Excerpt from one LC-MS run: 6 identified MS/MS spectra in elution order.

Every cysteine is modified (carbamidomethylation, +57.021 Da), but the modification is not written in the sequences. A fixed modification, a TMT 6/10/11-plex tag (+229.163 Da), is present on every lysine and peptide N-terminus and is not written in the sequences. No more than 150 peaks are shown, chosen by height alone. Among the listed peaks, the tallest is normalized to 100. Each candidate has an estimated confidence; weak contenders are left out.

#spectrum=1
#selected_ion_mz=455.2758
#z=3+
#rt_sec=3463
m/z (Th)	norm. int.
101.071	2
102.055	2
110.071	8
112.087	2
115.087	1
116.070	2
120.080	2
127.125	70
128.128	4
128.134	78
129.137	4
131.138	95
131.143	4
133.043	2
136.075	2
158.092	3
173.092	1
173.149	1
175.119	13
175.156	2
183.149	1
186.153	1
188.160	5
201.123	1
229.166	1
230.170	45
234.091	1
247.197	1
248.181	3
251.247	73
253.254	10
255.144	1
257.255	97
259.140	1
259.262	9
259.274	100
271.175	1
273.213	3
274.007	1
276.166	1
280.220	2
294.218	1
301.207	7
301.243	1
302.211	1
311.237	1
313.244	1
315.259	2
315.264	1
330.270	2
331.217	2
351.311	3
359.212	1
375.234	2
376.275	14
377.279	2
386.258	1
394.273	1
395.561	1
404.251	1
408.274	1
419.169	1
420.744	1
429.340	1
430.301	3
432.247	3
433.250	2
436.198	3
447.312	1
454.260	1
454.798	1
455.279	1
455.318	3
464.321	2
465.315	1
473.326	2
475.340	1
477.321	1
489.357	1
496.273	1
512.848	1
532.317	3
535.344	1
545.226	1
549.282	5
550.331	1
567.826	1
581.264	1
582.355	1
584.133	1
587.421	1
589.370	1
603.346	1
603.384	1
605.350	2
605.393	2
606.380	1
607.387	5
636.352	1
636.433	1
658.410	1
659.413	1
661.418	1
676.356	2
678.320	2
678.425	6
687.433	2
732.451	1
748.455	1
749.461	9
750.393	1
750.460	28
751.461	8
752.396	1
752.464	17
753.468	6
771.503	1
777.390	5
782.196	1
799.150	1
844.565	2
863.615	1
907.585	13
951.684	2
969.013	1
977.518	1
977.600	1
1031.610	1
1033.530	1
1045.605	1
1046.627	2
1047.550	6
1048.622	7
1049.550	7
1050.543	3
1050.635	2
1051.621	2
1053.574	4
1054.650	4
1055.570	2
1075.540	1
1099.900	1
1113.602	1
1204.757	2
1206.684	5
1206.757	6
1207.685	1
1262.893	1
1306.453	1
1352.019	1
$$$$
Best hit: KVEICTR, 90%
Elemental formula: C53[13C]8H108N14[15N]2O16S
Measured neutral mass: 1362.806 Da
Assigned peaks: 131.14 tag reporter, 128.13 tag reporter, 127.13 tag reporter, 230.17 whole tag, 175.12 y1, 549.28 y4, 777.39 y6, 131.14 tag reporter, 129.14 tag reporter, 128.13 tag reporter, 158.09 y1-NH3, 436.20 y3, 133.04 imm C(cam), 112.09 imm R-NH3, 678.32 y5, 102.06 imm E, 276.17 y2, 419.17 y3-NH3, 408.27 b3^2, 587.42 b1, 259.14 y2-NH3, 294.22 b1^2

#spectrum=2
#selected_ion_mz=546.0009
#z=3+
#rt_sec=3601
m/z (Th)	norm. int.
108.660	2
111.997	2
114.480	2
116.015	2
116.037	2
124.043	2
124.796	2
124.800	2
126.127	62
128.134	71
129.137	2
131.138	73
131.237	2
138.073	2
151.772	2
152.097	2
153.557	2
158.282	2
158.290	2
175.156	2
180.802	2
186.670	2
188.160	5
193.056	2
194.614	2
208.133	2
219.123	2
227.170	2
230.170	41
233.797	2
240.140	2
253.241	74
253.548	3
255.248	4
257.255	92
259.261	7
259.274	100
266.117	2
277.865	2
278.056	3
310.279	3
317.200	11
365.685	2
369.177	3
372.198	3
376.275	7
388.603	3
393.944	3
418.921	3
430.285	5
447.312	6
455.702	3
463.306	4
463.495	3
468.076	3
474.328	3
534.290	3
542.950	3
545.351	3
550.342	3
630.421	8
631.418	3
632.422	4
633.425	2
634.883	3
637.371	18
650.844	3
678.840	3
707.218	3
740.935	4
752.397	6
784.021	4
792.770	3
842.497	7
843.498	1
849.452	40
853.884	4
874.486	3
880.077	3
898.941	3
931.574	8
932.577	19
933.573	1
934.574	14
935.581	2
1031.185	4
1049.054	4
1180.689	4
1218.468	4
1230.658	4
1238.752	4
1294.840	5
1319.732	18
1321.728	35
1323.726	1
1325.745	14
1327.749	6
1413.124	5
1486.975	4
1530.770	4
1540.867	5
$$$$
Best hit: SIKPDSSSK, 90%
Elemental formula: C63[13C]12H129N14[15N]3O22
Measured neutral mass: 1634.981 Da
Assigned peaks: 131.14 tag reporter, 128.13 tag reporter, 126.13 tag reporter, 230.17 whole tag, 849.45 y6, 637.37 y4, 317.20 b1, 376.28 y1, 752.40 y5, 430.29 b2, 463.31 y2, 550.34 y3, 129.14 tag reporter

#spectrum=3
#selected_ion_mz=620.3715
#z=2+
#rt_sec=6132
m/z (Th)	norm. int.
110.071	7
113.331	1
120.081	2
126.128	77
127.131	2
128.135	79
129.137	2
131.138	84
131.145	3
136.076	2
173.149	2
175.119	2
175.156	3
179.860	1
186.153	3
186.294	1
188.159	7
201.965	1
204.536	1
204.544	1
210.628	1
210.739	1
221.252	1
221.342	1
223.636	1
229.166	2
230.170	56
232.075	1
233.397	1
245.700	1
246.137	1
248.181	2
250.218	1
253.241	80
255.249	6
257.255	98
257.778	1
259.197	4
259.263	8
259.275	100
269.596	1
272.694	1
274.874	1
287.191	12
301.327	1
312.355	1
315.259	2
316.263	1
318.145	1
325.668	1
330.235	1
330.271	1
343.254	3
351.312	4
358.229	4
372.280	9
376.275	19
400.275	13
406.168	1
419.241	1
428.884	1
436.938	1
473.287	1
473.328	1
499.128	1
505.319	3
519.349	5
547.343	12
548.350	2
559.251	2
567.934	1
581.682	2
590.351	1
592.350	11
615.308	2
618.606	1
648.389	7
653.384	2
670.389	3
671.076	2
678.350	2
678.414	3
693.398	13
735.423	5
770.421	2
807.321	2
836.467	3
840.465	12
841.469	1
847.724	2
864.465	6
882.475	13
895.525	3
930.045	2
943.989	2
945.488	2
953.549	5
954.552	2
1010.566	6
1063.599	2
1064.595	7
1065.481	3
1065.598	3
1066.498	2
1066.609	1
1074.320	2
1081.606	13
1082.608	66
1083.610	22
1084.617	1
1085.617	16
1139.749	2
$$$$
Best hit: GLFTSEK, 99%
Elemental formula: C51[13C]8H96N10[15N]2O16
Measured neutral mass: 1238.728 Da
Assigned peaks: 131.14 tag reporter, 128.14 tag reporter, 126.13 tag reporter, 230.17 whole tag, 376.28 y1, 693.40 y4, 400.28 b2, 287.19 b1, 547.34 b3, 840.47 y5, 592.35 y3, 372.28 a2, 648.39 b4, 864.47 b6, 735.42 b5, 519.35 a3, 953.55 y6, 259.20 a1, 836.47 a6, 505.32 y2, 131.15 tag reporter, 120.08 imm F, 129.14 tag reporter, 127.13 tag reporter, 548.35 b3 iso1, 954.55 y6 iso1, 841.47 y5 iso1

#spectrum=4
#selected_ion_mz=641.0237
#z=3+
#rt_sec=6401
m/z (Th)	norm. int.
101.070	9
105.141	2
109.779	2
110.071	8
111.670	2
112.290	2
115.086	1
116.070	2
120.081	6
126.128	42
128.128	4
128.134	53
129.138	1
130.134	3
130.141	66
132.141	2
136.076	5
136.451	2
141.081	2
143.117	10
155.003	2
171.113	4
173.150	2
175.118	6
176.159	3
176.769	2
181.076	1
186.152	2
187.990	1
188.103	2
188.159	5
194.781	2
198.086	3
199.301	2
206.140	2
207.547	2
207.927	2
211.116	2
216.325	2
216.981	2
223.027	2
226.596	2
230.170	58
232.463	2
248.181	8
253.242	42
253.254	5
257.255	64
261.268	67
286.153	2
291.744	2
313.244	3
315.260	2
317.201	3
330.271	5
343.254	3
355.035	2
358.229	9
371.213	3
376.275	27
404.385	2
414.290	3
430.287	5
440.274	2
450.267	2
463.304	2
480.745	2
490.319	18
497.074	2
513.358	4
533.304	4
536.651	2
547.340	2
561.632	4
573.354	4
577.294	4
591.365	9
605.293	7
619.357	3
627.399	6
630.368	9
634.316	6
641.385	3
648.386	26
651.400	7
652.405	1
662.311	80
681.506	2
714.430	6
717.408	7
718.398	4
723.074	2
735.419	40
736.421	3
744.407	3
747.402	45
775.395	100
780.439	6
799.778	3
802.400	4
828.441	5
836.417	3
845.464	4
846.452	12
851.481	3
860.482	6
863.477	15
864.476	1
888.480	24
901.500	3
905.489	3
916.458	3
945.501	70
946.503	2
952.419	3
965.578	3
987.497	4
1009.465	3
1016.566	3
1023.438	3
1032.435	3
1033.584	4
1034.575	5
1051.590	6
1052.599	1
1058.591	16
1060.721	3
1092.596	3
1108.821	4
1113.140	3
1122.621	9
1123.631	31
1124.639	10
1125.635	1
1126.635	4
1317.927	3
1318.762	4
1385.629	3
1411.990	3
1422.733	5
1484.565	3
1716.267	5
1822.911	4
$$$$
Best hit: QSCGLIGLQSGTNK, 99%
Elemental formula: C75[13C]8H143N21[15N]2O26S
Measured neutral mass: 1920.049 Da
Assigned peaks: 775.40 b5, 662.31 b4, 945.50 b7, 130.14 tag reporter, 230.17 whole tag, 128.13 tag reporter, 747.40 a5, 126.13 tag reporter, 735.42 y5, 376.28 y1, 648.39 y4, 888.48 b6, 490.32 y2, 1058.59 b8, 863.48 y6, 846.45 y6-NH3, 143.12 internal GL-CO, 591.37 y3, 101.07 imm Q, 358.23 b1, 717.41 y5-H2O, 605.29 b3, 860.48 a6, 634.32 a4, 577.29 a3, 128.13 tag reporter, 845.46 y6-H2O, 171.11 internal GL, 1033.58 y8, 718.40 y5-NH3, 573.35 y3-H2O, 130.13 tag reporter, 736.42 y5 iso1, 946.50 b7 iso1, 129.14 tag reporter, 864.48 y6 iso1

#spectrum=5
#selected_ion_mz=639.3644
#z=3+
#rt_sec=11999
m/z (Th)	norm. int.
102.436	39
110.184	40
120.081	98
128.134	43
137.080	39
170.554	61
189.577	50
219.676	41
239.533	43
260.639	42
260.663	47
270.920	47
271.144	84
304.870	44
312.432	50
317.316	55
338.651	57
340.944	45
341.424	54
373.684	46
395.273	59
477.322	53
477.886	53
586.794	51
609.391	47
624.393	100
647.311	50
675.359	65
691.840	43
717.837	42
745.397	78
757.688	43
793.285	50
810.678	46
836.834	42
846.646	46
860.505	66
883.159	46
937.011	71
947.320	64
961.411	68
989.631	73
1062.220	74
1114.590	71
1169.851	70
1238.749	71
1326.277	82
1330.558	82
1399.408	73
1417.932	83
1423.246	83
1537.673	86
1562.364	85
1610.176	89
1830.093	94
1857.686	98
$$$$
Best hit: EDITGISSFIFTK, 90%
Elemental formula: C83[13C]8H144N16[15N]2O26
Measured neutral mass: 1915.071 Da
Assigned peaks: 624.39 y3, 120.08 imm F, 745.40 b5, 477.32 y2, 128.13 tag reporter

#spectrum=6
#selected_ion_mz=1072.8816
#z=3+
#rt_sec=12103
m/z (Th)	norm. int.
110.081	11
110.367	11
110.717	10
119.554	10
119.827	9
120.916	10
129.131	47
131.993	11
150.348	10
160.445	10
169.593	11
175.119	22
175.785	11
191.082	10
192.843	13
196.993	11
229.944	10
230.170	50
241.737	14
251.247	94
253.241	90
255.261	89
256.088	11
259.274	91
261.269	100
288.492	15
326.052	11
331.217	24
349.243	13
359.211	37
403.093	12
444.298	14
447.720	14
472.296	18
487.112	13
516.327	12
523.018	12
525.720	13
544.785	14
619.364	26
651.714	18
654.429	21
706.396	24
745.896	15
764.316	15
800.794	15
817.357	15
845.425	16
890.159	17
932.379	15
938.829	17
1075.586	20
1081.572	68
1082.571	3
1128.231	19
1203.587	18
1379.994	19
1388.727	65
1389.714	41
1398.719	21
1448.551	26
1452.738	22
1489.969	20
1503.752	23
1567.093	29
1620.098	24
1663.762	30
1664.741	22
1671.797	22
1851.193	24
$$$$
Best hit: EIFSLFDKDCDGCISTSELGPVLR, 90%
Elemental formula: C135[13C]8H228N32[15N]2O45S2
Measured neutral mass: 3215.623 Da
Assigned peaks: 1081.57 b7, 1388.73 y13, 230.17 whole tag, 129.13 tag reporter, 359.21 b1, 1663.76 y15, 619.36 b3, 706.40 b4, 331.22 a1, 1503.75 y14, 175.12 y1, 654.43 y6, 472.30 b2, 444.30 a2, 1082.57 b7 iso1

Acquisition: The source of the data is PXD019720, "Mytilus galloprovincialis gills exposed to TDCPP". The material is from Mytilus galloprovincialis. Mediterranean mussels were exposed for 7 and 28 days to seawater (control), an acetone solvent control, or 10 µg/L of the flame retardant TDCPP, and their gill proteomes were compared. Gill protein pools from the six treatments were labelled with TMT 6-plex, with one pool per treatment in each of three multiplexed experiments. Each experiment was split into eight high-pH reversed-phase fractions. Experimental condition: run type: fraction series; material: gills; mixed conditions: control, solvent control (acetone) and TDCPP 10 µg/L at 7 and 28 days; extract: high pH reversed-phase peptide fraction; fraction: fraction 6. Cleavage enzyme: trypsin. MS/MS acquired on LTQ Orbitrap Elite.